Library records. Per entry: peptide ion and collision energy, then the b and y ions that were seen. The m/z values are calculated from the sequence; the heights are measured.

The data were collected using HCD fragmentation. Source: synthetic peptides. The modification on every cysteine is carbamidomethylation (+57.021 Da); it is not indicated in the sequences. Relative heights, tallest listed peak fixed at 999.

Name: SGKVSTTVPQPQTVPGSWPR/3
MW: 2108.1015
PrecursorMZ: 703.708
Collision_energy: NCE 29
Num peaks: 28
175.12 20 y1
272.17 30 y2
273.16 20 b3
350.18 140 y6(2+)
372.22 90 b4
399.72 10 y7(2+)
429.24 20 b9(2+)
458.25 20 y3
459.26 30 b5
493.27 20 b10(2+)
545.28 30 y4
560.30 20 b6
562.80 400 y10(2+)
602.30 50 y5
656.35 30 b13(2+)
661.35 110 b7
675.35 110 y12(2+)
699.36 999 y6
760.42 480 b8
798.43 120 y7
857.47 10 b9
899.47 270 y8
985.53 210 b10
1027.53 60 y9
1124.58 619 y10
1252.64 20 y11
1349.70 30 y12
1410.76 20 b14

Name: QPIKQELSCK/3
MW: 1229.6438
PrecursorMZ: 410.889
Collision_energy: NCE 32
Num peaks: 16
147.11 310 y1
197.59 10 y3(2+)
226.12 10 b2
254.13 20 y4(2+)
307.14 410 y2
339.20 10 b3
394.18 999 y3
446.73 220 y7(2+)
467.30 90 b4
503.27 40 y8(2+)
507.26 440 y4
542.78 40 b9(2+)
551.80 10 y9(2+)
636.30 250 y5
764.36 120 y6
892.46 30 y7

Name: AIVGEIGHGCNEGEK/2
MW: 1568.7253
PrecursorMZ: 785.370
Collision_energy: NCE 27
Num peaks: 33
147.11 90 y1
185.13 300 b2
276.16 30 y2
284.20 80 b3
333.18 140 y3
341.22 60 b4
462.22 50 y4
465.69 40 y8(2+)
470.26 230 b5
494.20 40 y9(2+)
550.74 70 y10(2+)
576.26 40 y5
583.34 70 b6
615.26 50 y11(2+)
640.37 40 b7
643.78 450 y12(2+)
693.31 999 y13(2+)
736.29 50 y6
749.85 60 y14(2+)
777.43 120 b8
793.31 320 y7
834.45 10 b9
930.37 220 y8
987.39 649 y9
994.48 40 b10
1100.48 250 y10
1108.52 40 b11
1229.52 80 y11
1237.56 100 b12
1286.54 360 y12
1294.58 30 b13
1385.61 210 y13
1423.63 120 b14

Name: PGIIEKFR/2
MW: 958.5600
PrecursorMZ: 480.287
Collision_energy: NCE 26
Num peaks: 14
155.08 480 b2
175.12 90 y1
268.17 450 b3
322.19 70 y2
346.71 60 y5(2+)
381.25 80 b4
403.25 220 y6(2+)
431.76 360 y7(2+)
450.28 240 y3
510.29 70 b5
579.32 609 y4
692.41 999 y5
805.49 200 y6
862.51 679 y7